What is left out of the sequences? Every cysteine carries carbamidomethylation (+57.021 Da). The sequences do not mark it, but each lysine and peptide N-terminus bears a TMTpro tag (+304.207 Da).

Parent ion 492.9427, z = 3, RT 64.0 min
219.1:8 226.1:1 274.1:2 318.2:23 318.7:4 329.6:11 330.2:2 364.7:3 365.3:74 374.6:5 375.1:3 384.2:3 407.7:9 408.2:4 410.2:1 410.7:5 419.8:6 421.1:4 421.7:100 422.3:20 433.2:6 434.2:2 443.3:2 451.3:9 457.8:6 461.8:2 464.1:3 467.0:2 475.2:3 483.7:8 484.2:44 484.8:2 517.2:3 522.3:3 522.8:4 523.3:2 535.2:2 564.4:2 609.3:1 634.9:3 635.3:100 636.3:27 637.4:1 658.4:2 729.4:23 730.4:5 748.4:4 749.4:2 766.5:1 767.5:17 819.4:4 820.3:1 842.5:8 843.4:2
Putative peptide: GAPQAIPDFTR (90%)
Calculated monoisotopic mass: 1475.8057 Da
Share of listed intensity explained: 68%
Bonds covered: 4 of 10
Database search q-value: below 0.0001
Protein match: Glycosyl hydrolase family 109 protein (KY5_0521, A0A291Q1E4)
Organism: Streptomyces formicae
Precursor neutral mass: 1475.806 Da
Fragment annotation:
318.2 → y(5)++
329.6 → b(4)++
365.3 → b(5)++
374.6 → y(6)++
421.7 → b(6)++
433.2 → b(2)
434.2 → b(2) iso1
522.8 → y(9)++
635.3 → y(5)
636.3 → y(5) iso1
658.4 → b(4)
729.4 → b(5)
730.4 → b(5) iso1
748.4 → y(6)
749.4 → y(6) iso1
819.4 → y(7)
820.3 → y(7) iso1
842.5 → b(6)
843.4 → b(6) iso1

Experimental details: This one is from Streptomyces formicae. Sample conditions: material: whole-cell biomass; medium: SFM agar; time: 5 days growth. The digestion used trypsin. Acquisition: CID on Orbitrap Eclipse. Fragment masses are of low resolution, good to about 0.5 m/z.